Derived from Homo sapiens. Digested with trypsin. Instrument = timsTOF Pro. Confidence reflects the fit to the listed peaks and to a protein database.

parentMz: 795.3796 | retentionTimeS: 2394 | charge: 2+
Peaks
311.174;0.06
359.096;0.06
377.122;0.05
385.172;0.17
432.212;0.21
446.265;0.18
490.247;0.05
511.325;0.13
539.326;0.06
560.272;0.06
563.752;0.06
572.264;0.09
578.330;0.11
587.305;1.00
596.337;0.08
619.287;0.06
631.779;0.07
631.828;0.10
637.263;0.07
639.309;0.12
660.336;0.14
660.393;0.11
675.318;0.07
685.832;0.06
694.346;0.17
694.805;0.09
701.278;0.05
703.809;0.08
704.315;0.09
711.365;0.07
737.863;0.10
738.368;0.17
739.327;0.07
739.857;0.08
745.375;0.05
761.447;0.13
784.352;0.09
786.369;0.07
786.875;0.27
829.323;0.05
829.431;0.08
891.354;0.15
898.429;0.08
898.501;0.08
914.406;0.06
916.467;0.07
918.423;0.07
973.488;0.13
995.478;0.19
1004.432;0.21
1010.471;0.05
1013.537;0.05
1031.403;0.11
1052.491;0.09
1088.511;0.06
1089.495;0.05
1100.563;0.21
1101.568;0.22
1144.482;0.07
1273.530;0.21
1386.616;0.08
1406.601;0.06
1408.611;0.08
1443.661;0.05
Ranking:
1. DSC[+71.0371]ISN[+0.9840]HTTIEIGK - 99%
Formula: C65H108N18O26S
Theoretical neutral mass: 1588.7403 Da
Mass error: +2.7 ppm
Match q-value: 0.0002
Protein match: Sodium channel protein type 2 subunit alpha (SCN2A, Q99250)
Protein positions: 1050-1063
Assigned peaks: y4 446.265, y6 660.393, y7 761.447, y8 898.501, y9 1013.537, y10 1100.563, y12(2+) 694.346, y13(2+) 737.863, b7 829.323, b9 1031.403, b10 1144.482, b11 1273.530, b11(2+) 637.263, b12 1386.616, b13 1443.661, y12-NH3(2+) 685.832, b3-H2O 359.096, b10-H2O(2+) 563.752, parent-H2O(2+) 786.369, parent-NH3(2+) 786.875, y13(2+) iso1 738.368, y10 iso1 1101.568